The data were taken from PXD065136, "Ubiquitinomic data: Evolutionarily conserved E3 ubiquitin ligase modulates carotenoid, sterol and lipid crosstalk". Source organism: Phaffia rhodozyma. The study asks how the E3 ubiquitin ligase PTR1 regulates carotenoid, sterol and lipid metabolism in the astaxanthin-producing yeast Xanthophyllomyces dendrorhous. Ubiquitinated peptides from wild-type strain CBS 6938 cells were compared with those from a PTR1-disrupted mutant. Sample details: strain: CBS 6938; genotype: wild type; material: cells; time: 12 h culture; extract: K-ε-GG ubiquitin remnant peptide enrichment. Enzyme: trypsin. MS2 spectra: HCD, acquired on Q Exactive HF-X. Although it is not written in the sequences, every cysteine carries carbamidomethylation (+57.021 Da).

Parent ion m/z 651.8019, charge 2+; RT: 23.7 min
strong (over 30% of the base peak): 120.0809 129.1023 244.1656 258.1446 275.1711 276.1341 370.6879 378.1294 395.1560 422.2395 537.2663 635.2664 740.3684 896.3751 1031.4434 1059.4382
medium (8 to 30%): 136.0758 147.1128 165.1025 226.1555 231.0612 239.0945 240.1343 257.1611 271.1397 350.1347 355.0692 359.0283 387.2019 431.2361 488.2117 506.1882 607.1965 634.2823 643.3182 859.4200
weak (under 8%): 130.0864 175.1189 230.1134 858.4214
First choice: TRDDTSYGYPK (90%)
Precursor mass error: +0.3 ppm | Explained intensity: 29% | Source protein: G protein beta subunit-like protein (A0A0F7SLI5) | Protein positions: 75-85 | Peptide ends: one end was not made by the enzyme | Residues the ladder does not order: T1-D4, T5-G8
What each peak is: y1 = 147.1128, y2 = 244.1656, b4 = 488.2117, b8 = 896.3751, b9 = 1059.4382, y1-H2O = 129.1023, y1-NH3 = 130.0864, y2-H2O = 226.1555, a9 = 1031.4434, imm. Y = 136.0758